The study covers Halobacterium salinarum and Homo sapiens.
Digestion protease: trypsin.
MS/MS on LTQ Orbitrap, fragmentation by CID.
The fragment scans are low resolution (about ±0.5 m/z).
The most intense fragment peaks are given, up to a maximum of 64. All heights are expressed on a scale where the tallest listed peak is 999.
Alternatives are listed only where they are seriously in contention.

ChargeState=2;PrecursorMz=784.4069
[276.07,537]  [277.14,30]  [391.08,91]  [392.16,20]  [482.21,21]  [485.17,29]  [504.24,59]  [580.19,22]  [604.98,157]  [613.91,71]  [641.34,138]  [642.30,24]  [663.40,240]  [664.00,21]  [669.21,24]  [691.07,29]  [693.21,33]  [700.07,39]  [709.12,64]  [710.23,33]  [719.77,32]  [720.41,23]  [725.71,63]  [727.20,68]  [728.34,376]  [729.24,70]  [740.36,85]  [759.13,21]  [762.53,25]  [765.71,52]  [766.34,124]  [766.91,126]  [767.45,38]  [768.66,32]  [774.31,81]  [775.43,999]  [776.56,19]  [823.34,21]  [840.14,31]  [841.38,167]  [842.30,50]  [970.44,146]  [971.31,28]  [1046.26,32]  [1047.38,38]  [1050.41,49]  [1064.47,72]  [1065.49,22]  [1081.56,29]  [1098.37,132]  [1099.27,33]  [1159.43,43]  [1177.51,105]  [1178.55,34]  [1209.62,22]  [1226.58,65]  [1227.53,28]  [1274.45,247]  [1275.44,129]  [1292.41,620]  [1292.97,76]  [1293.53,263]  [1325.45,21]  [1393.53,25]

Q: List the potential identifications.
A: EIVQQEISHIDTR [0.99]

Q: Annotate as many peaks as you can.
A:
276.07,y2+
391.08,y3+
392.16,y3+ 13C
504.24,y4+
580.19,b5-H2O+
604.98,y10-H2O++
613.91,y10++
641.34,y5+
642.30,y5+ 13C
663.40,y11++
727.20,b6+
728.34,y6+
729.24,y6+ 13C
775.43,p-H2O++
841.38,y7+
842.30,y7+ 13C
970.44,y8+
971.31,y8+ 13C
1047.38,b9-NH3+
1064.47,b9+
1065.49,b9+ 13C
1081.56,y9-NH3+
1098.37,y9+
1099.27,y9+ 13C
1177.51,b10+
1178.55,b10+ 13C
1226.58,y10+
1227.53,y10+ 13C
1274.45,b11-H2O+
1275.44,b11-H2O+ 13C
1292.41,b11+
1393.53,b12+

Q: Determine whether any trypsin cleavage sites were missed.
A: Zero.

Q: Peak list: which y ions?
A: y2, y3, y4, y5, y6, y7, y8, y9, y10 and y11.

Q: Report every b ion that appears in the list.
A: b6, b9, b10, b11 and b12.

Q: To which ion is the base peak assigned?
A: Peak m/z 775.43 -> p-H2O++: the whole peptide after loss of water.